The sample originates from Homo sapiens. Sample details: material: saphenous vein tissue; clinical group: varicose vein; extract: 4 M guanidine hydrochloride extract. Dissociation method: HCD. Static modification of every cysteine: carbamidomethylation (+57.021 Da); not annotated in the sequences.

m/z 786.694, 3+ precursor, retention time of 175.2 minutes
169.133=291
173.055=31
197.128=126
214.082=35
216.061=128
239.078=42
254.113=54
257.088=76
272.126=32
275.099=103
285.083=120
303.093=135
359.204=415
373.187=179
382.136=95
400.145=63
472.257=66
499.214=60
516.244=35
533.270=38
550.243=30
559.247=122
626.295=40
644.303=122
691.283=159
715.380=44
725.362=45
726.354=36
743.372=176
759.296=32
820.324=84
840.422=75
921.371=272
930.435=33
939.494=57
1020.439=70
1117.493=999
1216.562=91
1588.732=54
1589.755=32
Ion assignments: 359.204 (y(3)), 691.283 (y(6)), 820.324 (y(7)), 921.371 (y(8)), 1020.439 (y(9)), 1117.493 (y(10)), 559.247 (y(10) 2+), 1216.562 (y(11)), 1588.732 (y(14)), 930.435 (y(17) 2+), 216.061 (b(2)), 303.093 (b(3)), 400.145 (b(4)), 499.214 (b(5)), 550.243 (y(10)-H2O 2+), 285.083 (b(3)-H2O), 382.136 (b(4)-H2O), 275.099 (a(3)), 169.133 (internal PV-CO), 197.128 (internal PV), 254.113 (internal PSS-H2O), 272.126 (internal PSS), 373.187 (internal PFQ), 472.257 (internal PFQV), 516.244 (internal PSSPF), 644.303 (internal PSSPFQ)
Suggested sequence: (+43.01)-DGSPVPSSPFQVPVTEGCDPSR
P(correct): 0.99
Elemental formula: C99H152N28O37S | Theoretical neutral mass: 2357.0594 Da | Bond coverage: 12 of 21 | Order not fixed by the main ion series: D1-G2, P6-S8, P9-Q11, G17-D19, P20-R22